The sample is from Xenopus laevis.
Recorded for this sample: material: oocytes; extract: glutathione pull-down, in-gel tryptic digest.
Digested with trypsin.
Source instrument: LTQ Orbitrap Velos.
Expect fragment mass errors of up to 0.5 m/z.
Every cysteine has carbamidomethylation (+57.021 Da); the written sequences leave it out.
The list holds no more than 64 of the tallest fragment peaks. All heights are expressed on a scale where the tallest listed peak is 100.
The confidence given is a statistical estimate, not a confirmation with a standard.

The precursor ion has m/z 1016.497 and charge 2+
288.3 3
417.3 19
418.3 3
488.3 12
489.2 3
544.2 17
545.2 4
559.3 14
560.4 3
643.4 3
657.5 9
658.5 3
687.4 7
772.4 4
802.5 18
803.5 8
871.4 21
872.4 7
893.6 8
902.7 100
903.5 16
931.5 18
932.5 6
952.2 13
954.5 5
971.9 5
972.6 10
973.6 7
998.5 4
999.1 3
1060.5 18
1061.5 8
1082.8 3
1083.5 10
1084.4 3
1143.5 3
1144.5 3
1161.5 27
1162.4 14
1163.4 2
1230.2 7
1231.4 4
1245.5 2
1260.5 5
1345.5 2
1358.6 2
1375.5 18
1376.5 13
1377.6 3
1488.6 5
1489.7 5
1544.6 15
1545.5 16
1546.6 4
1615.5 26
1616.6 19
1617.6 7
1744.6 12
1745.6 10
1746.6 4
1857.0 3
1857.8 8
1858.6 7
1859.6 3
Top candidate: [Acetyl]-SVPAFIDVTEEDQAAELR
Confidence in the match: firm
Not ruled out: nothing close
Modifications: acetylation on the N-terminus
Molecular formula: C88H138N22O33
Theoretical neutral mass: 2030.9797 Da
Cleavages seen: 15 of 17
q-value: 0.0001
Neutral mass: 2030.979 Da
Annotated peaks:
902.7 → y16++
1161.5 → y10
1615.5 → b15
871.4 → b8
417.3 → y3
1616.6 → b15 iso1
1375.5 → y12
931.5 → y8
1060.5 → y9
802.5 → y7
544.2 → b5
1545.5 → b14 iso1
1544.6 → b14
559.3 → y5
1162.4 → y10 iso1
1376.5 → y12 iso1
952.2 → y17++
1744.6 → b16
488.3 → y4
972.6 → b9
1083.5 → b10-H2O
1745.6 → b16 iso1
657.5 → b6
1857.8 → b17
893.6 → y16-H2O++
1061.5 → y9 iso1
803.5 → y7 iso1
1858.6 → b17 iso1
687.4 → y6
872.4 → b8 iso1
973.6 → b9 iso1
932.5 → y8 iso1
1489.7 → y13 iso1
1260.5 → y11
1488.6 → y13
954.5 → b9-H2O
545.2 → b5 iso1
772.4 → b7
288.3 → y2
658.5 → b6 iso1
418.3 → y3 iso1
1084.4 → b10-H2O iso1
1143.5 → y10-H2O
560.4 → y5 iso1
489.2 → y4 iso1
1358.6 → y12-NH3
1345.5 → b12